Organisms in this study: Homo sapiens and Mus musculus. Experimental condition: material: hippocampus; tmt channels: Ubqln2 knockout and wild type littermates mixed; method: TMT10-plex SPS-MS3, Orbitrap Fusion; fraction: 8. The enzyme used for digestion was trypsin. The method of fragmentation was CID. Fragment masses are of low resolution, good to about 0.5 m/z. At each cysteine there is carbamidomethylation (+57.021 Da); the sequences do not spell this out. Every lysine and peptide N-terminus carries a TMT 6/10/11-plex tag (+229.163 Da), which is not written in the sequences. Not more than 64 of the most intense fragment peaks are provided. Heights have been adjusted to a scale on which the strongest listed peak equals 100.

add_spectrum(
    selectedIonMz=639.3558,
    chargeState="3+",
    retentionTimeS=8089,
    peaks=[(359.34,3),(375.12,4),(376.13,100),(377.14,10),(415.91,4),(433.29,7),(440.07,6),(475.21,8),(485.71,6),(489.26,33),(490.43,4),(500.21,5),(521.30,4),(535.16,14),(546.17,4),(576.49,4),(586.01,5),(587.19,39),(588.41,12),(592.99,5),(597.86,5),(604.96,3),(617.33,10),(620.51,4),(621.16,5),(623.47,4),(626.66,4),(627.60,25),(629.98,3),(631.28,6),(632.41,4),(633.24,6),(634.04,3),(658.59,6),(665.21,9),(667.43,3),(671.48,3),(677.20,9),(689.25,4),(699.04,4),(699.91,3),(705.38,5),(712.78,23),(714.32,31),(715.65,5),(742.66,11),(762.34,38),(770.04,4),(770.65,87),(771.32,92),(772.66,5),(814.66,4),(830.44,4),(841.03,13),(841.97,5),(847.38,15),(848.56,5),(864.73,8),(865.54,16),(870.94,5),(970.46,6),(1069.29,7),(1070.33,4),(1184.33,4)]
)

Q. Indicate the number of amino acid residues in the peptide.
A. Residues: 13.

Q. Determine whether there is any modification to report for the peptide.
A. No, nothing to report.

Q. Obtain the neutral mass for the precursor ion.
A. The neutral mass is 1915.046 Da, from (m/z − 1.00728) × 3.

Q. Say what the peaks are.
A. y(1) (376.13) | b(12) 2+ (771.32) | b(3) (587.19) | y(2) (489.26) | b(11) 2+ (714.32) | y(5) (847.38) | b(8) 2+ (535.16) | y(3) (617.33) | y(1) 13C (377.14) | y(10) 2+ (665.21) | b(7) (970.46) | b(7) 2+ (485.71) | y(5) 13C (848.56) | y(2) 13C (490.43)

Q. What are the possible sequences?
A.
1) PLFPGNDVDDQLK (99%)

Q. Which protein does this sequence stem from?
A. Cyclin-dependent kinase 5 (CDK5, Q00535, Homo sapiens), residues 201 to 213; number of other genes with the same peptide: 1.

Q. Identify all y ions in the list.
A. y1, y2, y3, y5 and y10.

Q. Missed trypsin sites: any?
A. No.